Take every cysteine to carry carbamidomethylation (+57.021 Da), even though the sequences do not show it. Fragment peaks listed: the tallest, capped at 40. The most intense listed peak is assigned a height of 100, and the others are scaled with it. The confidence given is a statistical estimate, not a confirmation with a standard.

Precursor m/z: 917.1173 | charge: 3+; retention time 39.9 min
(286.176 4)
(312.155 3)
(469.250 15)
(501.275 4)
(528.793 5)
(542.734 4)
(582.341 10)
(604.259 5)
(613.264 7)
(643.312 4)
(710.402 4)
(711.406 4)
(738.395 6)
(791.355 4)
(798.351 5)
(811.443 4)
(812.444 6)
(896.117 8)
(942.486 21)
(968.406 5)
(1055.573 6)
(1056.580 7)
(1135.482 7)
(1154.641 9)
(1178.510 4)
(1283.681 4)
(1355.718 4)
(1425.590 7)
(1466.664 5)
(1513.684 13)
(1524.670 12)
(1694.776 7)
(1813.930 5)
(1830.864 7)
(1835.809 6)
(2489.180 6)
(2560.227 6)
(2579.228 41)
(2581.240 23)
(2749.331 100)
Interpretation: GIPVDM(ox)HEGEGVSAAEVIMTQLHAGGK
ID confidence: probable, 90%
Chemical formula: C116H189N33O40S2; Matched intensity: 61%; Cleavages seen: 10 of 26; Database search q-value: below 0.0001; Taxon: Caulobacter vibrioides; Precursor neutral mass: 2748.330 Da; Order taken from the database: G1-I2, P3-A15, H23-A24, G25-K27
Annotated peaks: 2749.331 = precursor, 2579.228 = y25, 942.486 = y9, 469.250 = y5, 582.341 = y6, 1154.641 = y11, 1056.580 = y10 isotope, 1694.776 = b17, 1055.573 = y10, 2489.180 = b24, 798.351 = b16 2+, 1466.664 = b15, 811.443 = y8, 710.402 = y7, 1283.681 = y12, 312.155 = int. PVD

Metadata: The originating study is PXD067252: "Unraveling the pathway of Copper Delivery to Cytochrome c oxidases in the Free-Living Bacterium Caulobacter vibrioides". The sample derives from Caulobacter vibrioides NA1000. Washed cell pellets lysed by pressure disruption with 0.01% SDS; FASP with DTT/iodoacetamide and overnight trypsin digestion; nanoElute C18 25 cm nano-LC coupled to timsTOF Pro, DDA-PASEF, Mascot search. Conditions of this sample: strain: NA1000; material: whole cells. For digestion, trypsin was used. The mass spectrometer was timsTOF Pro.